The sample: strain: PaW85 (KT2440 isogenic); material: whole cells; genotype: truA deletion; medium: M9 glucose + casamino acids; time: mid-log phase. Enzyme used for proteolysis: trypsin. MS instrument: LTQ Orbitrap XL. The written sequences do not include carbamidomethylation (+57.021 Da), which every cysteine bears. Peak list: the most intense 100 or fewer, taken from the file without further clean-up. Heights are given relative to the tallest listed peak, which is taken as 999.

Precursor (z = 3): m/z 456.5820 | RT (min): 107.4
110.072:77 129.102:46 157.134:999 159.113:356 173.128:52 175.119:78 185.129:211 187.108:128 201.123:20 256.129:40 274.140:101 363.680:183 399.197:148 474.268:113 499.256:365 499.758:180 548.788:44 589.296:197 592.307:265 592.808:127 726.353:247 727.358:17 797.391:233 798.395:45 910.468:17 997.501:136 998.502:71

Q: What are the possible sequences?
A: ALSVSLAHDVAER (confident)

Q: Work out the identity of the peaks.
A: immonium H 110.072, a2+ 157.134, internal-SV-CO 159.113, internal-LS-CO 173.128, y1+ 175.119, b2+ 185.129, internal-SV 187.108, internal-LS 201.123, internal-SVS-H2O 256.129, internal-SVS 274.140, y6++ 363.680, y7++ 399.197, y4+ 474.268, y9++ 499.256, y9++ iso1 499.758, y10++ 548.788, y5+ 589.296, y11++ 592.307, y11++ iso1 592.808, y6+ 726.353, y6+ iso1 727.358, y7+ 797.391, y7+ iso1 798.395, y8+ 910.468, y9+ 997.501, y9+ iso1 998.502

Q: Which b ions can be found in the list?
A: b2.

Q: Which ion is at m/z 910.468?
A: The peak at m/z 910.468 is y8+: the last 8 residues (LAHDVAER), charge 1+.